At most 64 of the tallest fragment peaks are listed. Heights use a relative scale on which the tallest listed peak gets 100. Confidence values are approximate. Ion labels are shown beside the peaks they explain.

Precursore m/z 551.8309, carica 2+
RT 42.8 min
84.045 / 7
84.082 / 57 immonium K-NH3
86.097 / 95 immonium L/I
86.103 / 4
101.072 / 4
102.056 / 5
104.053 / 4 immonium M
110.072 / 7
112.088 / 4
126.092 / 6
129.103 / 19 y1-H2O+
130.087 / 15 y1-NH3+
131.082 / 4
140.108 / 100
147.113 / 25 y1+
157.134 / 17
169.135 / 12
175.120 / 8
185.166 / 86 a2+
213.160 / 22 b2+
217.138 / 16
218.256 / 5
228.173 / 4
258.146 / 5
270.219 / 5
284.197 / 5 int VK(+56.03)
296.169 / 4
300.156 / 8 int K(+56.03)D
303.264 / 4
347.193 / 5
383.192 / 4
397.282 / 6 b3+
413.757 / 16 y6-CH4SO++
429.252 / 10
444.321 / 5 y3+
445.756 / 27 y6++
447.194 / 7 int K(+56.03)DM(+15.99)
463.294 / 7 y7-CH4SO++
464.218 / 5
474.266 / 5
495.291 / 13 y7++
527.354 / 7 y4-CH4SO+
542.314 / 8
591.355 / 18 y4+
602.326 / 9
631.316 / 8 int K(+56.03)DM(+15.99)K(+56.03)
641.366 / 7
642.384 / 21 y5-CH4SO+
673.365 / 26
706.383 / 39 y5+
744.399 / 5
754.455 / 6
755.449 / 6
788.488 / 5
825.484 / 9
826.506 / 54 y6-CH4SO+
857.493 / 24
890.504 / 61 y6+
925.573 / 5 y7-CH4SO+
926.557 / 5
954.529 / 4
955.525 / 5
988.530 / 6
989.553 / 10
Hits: {"LVK(+56.03)DM(+15.99)K(+56.03)IK": 0.90}
Modifications: propionylation on K3, oxidation on M5 and propionylation on K6
Formula: C50H91N11O14S
Matched intensity: 62%
Protein: Small ribosomal subunit protein uS5 (RPS2, P15880)
Species: Homo sapiens

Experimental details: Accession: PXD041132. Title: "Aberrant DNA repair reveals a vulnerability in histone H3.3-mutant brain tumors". Sample species: Homo sapiens. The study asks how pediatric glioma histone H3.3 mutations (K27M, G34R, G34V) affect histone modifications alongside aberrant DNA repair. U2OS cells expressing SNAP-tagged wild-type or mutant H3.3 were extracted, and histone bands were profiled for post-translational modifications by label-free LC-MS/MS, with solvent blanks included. The sample: strain: U2OS; material: cells (histone gel bands from total extract). For digestion, trypsin was used. For these measurements the instrument was Q Exactive HF and fragmentation was done by HCD.